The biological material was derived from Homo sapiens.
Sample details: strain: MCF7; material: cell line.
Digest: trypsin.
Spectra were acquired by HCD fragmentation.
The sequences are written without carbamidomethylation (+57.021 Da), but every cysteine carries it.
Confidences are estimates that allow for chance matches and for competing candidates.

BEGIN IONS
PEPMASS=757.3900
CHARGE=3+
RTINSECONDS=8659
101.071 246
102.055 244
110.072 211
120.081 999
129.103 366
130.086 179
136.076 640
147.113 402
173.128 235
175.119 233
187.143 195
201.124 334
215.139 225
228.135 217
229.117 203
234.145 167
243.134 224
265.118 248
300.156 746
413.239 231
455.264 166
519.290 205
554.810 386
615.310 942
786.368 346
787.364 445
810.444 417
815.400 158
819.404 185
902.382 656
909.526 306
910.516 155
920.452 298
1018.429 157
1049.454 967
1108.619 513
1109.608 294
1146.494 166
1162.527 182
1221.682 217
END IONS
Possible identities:
1. LRDQPSLVQAIFN(+0.98)GDPDEVR (90%)
Mods: deamidation on N13; Chemical formula: C98H156N28O34; Calculated mass: 2269.1339 Da; Bonds covered: 9 of 19; Source protein: Serine/threonine-protein phosphatase 6 regulatory ankyrin repeat subunit A (ANKRD28, O15084); Taxon: Homo sapiens; Order taken from the database: L1-L7, G14-D15, P16-V19
Annotation: 175.119 y1, 615.310 y5, 787.364 y7, 902.382 y8, 1049.454 y9, 1162.527 y10, 810.444 b7, 909.526 b8, 455.264 b8^2+, 519.290 b9^2+, 1108.619 b10, 554.810 b10^2+, 1221.682 b11, 819.404 b15-H2O^2+, 173.128 internal-SL-CO, 201.124 internal-SL, 228.135 internal-VQ, 229.117 internal-EV, 101.071 imm Q, 102.055 imm E, 120.081 imm F